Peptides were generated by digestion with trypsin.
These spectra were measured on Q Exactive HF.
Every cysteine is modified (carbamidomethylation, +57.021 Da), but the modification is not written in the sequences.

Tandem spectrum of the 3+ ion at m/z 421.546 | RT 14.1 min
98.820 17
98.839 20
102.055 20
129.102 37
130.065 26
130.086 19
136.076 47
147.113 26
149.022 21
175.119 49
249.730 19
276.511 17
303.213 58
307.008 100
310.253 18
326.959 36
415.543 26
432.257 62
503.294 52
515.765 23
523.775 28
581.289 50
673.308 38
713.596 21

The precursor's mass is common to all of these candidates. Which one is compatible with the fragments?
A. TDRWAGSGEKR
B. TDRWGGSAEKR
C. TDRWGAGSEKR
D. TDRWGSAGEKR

Answer: B (TDRWGGSAEKR). Matched ions (b and y): 5 for A, 7 for B, 5 for C and 5 for D.

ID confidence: 99%
Matched peaks: 102.06 = immonium E, 175.12 = y1, 303.21 = y2, 415.54 = parent-H2O^3+, 432.26 = y3, 503.29 = y4, 523.78 = y9^2+, 581.29 = y10^2+, 673.31 = b6